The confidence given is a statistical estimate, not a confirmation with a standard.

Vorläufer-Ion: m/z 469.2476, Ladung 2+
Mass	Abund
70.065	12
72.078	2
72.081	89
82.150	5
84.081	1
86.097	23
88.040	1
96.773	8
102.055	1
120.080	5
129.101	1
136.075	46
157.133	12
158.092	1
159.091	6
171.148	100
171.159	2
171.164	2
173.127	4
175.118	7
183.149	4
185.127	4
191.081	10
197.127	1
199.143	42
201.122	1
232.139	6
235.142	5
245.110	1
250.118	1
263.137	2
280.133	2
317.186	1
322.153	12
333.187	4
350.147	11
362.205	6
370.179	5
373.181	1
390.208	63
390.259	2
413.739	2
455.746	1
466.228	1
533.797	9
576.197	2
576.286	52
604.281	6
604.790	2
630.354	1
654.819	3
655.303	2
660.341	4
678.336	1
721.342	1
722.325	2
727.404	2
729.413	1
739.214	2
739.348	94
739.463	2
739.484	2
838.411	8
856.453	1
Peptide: VVYWGTGR - 0.99
Precursor error: -1.2 ppm; Share of listed intensity explained: 79%; Residues whose order the peaks leave open: none
Fragment ions:
m/z 175.118: y1
m/z 232.139: y2
m/z 333.187: y3
m/z 390.208: y4
m/z 576.286: y5
m/z 739.348: y6
m/z 370.179: y6++
m/z 838.411: y7
m/z 199.143: b2
m/z 362.205: b3
m/z 158.092: y1-NH3
m/z 373.181: y4-NH3
m/z 280.133: y5-NH3++
m/z 721.342: y6-H2O
m/z 722.325: y6-NH3
m/z 171.148: a2
m/z 235.142: internal VY-CO
m/z 263.137: internal VY
m/z 322.153: internal YW-CO
m/z 350.147: internal YW
m/z 72.081: immonium V
m/z 136.075: immonium Y
m/z 159.091: immonium W

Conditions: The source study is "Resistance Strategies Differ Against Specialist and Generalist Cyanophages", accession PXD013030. Recorded for this sample: organism: Synechococcus; treatment: cyanophage infection. The protease used was trypsin. Instrument = Q Exactive; fragmentation = HCD.